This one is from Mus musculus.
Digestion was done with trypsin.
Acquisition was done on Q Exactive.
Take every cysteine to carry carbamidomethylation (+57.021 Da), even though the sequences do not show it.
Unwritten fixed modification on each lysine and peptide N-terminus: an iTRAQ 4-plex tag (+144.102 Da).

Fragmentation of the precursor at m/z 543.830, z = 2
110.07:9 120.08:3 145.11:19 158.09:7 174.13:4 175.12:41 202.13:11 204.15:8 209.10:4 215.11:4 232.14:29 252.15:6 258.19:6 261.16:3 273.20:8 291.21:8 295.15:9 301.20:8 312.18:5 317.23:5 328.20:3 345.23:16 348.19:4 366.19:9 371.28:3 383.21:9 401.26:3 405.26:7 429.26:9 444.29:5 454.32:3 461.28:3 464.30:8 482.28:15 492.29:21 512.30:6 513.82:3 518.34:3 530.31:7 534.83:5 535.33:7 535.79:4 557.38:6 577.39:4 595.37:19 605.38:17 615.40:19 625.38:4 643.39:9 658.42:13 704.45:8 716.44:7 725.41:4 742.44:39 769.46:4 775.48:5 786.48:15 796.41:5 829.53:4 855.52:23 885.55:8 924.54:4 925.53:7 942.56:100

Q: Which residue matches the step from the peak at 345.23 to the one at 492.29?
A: With a residue mass of 147.07, phenylalanine (F) matches the gap of 147.06.

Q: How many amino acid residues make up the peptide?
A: It contains 8 residues.

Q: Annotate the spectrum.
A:
y1: 175.12
y2: 312.18
y3: 383.21
y4: 482.28
y5: 595.37
y6: 742.44
y7: 855.52
b1: 232.14
b2: 345.23
b3: 492.29
b4: 605.38
b5: 704.45
b6: 775.48
y1-NH3: 158.09
y2-NH3: 295.15
y3-NH3: 366.19
y6-NH3: 725.41
a1: 204.15
a2: 317.23
a3: 464.30
a4: 577.39
AH internal: 209.10
IF internal: 261.16
imm. H: 110.07
imm. F: 120.08
whole tag: 145.11

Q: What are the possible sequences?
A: SIFLVAHR
Confidence: near certain

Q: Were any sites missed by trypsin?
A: Count: 0.

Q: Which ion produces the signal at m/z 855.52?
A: The peak at m/z 855.52 is y7: the last 7 residues (IFLVAHR), charge 1+.

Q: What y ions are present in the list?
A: y1, y2, y3, y4, y5, y6 and y7.